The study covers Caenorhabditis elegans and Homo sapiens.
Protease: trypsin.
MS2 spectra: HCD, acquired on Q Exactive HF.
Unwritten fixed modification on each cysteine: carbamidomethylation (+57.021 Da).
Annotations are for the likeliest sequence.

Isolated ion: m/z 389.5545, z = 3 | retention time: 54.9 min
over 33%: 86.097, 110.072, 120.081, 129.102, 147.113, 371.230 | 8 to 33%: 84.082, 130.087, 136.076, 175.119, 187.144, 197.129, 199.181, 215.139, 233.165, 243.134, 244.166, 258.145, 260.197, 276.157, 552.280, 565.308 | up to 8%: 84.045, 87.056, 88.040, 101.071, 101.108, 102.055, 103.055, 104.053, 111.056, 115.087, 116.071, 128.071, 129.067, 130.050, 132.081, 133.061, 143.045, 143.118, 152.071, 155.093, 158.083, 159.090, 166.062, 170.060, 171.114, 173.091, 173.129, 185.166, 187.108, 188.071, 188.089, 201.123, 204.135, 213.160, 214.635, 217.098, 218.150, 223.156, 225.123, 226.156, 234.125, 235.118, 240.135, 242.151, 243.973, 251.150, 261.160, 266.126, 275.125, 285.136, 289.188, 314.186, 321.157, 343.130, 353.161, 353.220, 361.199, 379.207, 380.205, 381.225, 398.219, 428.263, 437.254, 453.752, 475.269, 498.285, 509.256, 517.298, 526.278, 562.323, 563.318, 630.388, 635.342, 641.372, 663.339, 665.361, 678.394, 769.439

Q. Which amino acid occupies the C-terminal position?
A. The residue is lysine (K).

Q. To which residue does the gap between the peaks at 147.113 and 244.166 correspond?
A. Difference 97.053, in line with proline (P) (residue mass 97.053).

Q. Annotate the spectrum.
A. 84.05 is imm(Q-NH3), 84.08 is imm(K-NH3), 86.10 is imm(L/I), 101.07 is imm(Q), 101.11 is imm(K), 110.07 is imm(H), 120.08 is imm(F), 129.10 is y(1)-H2O, 130.09 is y(1)-NH3, 147.11 is y(1), 223.16 is int IH-CO, 226.16 is y(2)-H2O, 233.17 is a(2), 235.12 is int HP, 242.15 is int QL, 244.17 is y(2), 251.15 is int IH, 261.16 is b(2), 266.13 is int HQ, 285.14 is int FH, 379.21 is int IHQ, 380.21 is b(3)-H2O, 381.23 is y(3), 398.22 is b(3), 453.75 is y(7) 2+, 498.29 is a(4), 509.26 is b(4)-NH3, 526.28 is b(4), 641.37 is y(5), 769.44 is y(6)

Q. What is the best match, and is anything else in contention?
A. {"FIHQLFHPK": "99%"}

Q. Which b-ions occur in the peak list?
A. b2, b3 and b4.

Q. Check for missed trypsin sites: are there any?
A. It has none.

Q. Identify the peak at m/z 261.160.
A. The ion b(2) gives the peak at m/z 261.160; it corresponds to the first 2 residues (FI), charge 1+.